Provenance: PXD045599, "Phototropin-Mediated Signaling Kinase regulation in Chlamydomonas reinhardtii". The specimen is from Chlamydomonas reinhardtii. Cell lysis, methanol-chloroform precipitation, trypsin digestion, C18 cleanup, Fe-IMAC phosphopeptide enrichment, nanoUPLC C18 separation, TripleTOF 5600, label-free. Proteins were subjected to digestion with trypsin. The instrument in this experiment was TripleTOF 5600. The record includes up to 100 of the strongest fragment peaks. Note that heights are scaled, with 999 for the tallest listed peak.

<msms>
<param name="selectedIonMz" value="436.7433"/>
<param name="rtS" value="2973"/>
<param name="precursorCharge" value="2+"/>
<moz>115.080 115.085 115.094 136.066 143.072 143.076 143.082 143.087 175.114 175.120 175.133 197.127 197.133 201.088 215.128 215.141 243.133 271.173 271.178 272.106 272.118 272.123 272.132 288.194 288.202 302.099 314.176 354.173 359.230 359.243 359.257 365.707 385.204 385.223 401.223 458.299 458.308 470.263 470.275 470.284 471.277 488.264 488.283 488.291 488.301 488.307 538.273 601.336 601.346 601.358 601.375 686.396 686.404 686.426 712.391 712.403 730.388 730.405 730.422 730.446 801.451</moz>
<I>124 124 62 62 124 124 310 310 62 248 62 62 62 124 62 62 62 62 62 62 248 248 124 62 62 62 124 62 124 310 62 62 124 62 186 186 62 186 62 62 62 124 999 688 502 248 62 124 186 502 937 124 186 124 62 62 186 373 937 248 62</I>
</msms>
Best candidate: AAEIEALR, low, 50%; alternatively AAELEALR, low, 50%
The sequence fits with Ile and with Leu.
Neutral mass: 871.472 Da
Labelled peaks under the best match:
- y1 +R, 175.120
- y2 +L, 288.202
- y3 +A, 359.243
- y4 +E, 488.283
- y5 +I, 601.358
- y6 +E, 730.405
- y6++, 365.707
- y7 +A, 801.451
- y7++, 401.223
- b2 +AA, 143.082
- b3 +E, 272.123
- b4 +I, 385.204
- y2-NH3, 271.178
- y4-H2O, 470.275
- y6-H2O, 712.403
- a2, 115.085